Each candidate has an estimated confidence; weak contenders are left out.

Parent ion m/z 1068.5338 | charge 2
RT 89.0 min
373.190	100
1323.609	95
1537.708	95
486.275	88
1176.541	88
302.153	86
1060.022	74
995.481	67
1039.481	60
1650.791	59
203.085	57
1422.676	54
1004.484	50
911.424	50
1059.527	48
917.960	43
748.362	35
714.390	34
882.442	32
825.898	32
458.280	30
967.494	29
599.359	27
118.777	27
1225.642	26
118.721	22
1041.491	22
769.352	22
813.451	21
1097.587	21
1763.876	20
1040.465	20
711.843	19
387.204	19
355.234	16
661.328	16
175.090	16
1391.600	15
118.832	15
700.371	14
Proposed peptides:
  AMVALIDVFHQYSGREGDK	0.99
Modified residues: none
Calculated monoisotopic mass: 2135.0470 Da
Precursor mass error: +2.8 ppm
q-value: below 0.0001
Protein: Protein S100-B (S100b, P50114)
Location: 7-25
Protein's organism: Mus musculus
Measured neutral mass: 2135.053 Da
Peak assignments: 373.190 = b4 | 1323.609 = y11 | 1537.708 = y13 | 486.275 = b5 | 1176.541 = y10 | 302.153 = b3 | 1060.022 = p-NH3 2+ | 995.481 = b18 2+ | 1039.481 = y9 | 1650.791 = y14 | 203.085 = b2 | 1422.676 = y12 | 911.424 = y8 | 1059.527 = p-H2O 2+ | 917.960 = y16 2+ | 748.362 = y7 | 714.390 = b7 | 882.442 = y15 2+ | 825.898 = y14 2+ | 458.280 = a5 | 967.494 = y17 2+ | 599.359 = b6 | 1225.642 = b11 | 769.352 = y13 2+ | 813.451 = b8 | 1097.587 = b10 | 1763.876 = y15 | 711.843 = y12 2+ | 661.328 = y6 | 175.090 = a2

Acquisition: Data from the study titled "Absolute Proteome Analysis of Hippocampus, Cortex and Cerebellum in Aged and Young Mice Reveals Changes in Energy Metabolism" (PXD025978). Source organism: Mus musculus. Recorded for this sample: strain: C57BL/10J; extract: SDS lysate, MED FASP LysC and trypsin digest. The digest was prepared with trypsin. How were the spectra acquired? On Q Exactive HF, using HCD.